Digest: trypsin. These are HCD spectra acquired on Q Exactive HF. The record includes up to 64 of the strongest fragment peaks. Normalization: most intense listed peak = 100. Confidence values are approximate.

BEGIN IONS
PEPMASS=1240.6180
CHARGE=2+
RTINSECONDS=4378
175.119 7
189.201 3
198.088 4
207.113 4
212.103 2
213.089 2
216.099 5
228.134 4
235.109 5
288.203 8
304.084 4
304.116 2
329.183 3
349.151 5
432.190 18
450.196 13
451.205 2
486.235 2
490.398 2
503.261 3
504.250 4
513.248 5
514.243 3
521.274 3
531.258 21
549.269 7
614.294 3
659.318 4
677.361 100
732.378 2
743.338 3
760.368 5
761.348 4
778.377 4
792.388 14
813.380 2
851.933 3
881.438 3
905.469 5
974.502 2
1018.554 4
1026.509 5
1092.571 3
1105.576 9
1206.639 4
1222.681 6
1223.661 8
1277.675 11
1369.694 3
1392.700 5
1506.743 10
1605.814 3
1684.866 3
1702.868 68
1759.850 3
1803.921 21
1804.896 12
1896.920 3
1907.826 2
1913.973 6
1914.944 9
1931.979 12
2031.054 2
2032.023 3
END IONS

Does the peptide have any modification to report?
No, none.

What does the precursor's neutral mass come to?
M = (m/z − 1.00728) × 2 = 2479.221 Da.

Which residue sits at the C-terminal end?
Arginine [R].

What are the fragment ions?
175.119 -> y1 +R | 288.203 -> y2 +I | 677.361 -> y5 +PYE | 792.388 -> y6 +D | 905.469 -> y7 +L | 1018.554 -> y8 +L | 1105.576 -> y9 +S | 1206.639 -> y10 +T | 1277.675 -> y11 +A | 1392.700 -> y12 +D | 1506.743 -> y13 +N | 1605.814 -> y14 +V | 1702.868 -> y15 +P | 851.933 -> y15²⁺ | 1803.921 -> y16 +T | 1931.979 -> y17 +Q | 2031.054 -> y18 +V | 235.109 -> b2 +SF | 349.151 -> b3 +N | 450.196 -> b4 +T | 549.269 -> b5 +V | 778.377 -> b7 +QT | 974.502 -> b9 +PV | 1684.866 -> y15-H2O | 1913.973 -> y17-H2O | 1914.944 -> y17-NH3 | 432.190 -> b4-H2O | 531.258 -> b5-H2O | 659.318 -> b6-H2O | 760.368 -> b7-H2O | 761.348 -> b7-NH3 | 207.113 -> a2 | 521.274 -> a5 | 198.088 -> int. NT-H2O | 213.089 -> int. DP | 216.099 -> int. NT | 228.134 -> int. VQ | 329.183 -> int. TVQ

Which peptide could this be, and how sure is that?
SFNTVQTPVNDATSLLDPYEIR
Confidence: 99%

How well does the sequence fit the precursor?
The expected m/z is 1240.6188, making the error -0.7 ppm.

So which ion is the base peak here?
That peak, m/z 677.361, is y5: the last 5 residues (PYEIR), charge 1+.